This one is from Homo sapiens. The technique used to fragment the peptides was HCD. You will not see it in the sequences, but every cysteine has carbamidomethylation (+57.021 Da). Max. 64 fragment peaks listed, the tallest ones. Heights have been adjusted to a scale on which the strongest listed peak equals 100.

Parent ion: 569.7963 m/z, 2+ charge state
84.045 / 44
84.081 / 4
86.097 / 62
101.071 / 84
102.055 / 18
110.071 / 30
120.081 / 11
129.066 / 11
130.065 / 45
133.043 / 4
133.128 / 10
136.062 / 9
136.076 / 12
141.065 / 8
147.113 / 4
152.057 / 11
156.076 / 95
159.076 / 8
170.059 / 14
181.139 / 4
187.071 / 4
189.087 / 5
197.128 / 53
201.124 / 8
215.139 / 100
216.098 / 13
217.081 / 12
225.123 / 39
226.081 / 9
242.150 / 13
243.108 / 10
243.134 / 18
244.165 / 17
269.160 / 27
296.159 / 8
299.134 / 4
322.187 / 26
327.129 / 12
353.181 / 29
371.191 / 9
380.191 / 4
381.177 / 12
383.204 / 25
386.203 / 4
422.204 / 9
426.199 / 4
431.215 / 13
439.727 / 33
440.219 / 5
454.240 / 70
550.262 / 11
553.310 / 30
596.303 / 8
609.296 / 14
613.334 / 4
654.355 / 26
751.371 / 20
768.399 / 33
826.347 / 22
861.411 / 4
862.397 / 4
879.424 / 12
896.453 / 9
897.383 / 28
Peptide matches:
#1 ELQNTVANLH (prob. 99%)
Modifications: none | Elemental formula: C48H79N15O17 | Theoretical neutral mass: 1137.5778 Da | Protein's organism: Homo sapiens | Neutral mass: 1137.578 Da
Fragment annotation:
84.045 / 44 immonium E-H2O
84.081 / 4 ?
86.097 / 62 immonium L/I
101.071 / 84 immonium Q
102.055 / 18 a1
110.071 / 30 immonium H
120.081 / 11 ?
129.066 / 11 ?
130.065 / 45 ?
133.043 / 4 ?
133.128 / 10 ?
136.062 / 9 ?
136.076 / 12 ?
141.065 / 8 ?
147.113 / 4 ?
152.057 / 11 ?
156.076 / 95 y1
159.076 / 8 ?
170.059 / 14 ?
181.139 / 4 ?
187.071 / 4 ?
189.087 / 5 ?
197.128 / 53 ?
201.124 / 8 int(TV)
215.139 / 100 a2
216.098 / 13 int(NT)
217.081 / 12 ?
225.123 / 39 b2-H2O
226.081 / 9 ?
242.150 / 13 int(LQ)
243.108 / 10 int(QN)
243.134 / 18 b2
244.165 / 17 ?
269.160 / 27 y2
296.159 / 8 ?
299.134 / 4 ?
322.187 / 26 ?
327.129 / 12 ?
353.181 / 29 b3-H2O
371.191 / 9 b3
380.191 / 4 ?
381.177 / 12 ?
383.204 / 25 y3
386.203 / 4 int(NTVA)
422.204 / 9 ?
426.199 / 4 ?
431.215 / 13 ?
439.727 / 33 y8-H2O++
440.219 / 5 y8-NH3++
454.240 / 70 y4
550.262 / 11 ?
553.310 / 30 y5
596.303 / 8 ?
609.296 / 14 ?
613.334 / 4 ?
654.355 / 26 y6
751.371 / 20 y7-NH3
768.399 / 33 y7
826.347 / 22 ?
861.411 / 4 ?
862.397 / 4 ?
879.424 / 12 y8-NH3
896.453 / 9 y8
897.383 / 28 ?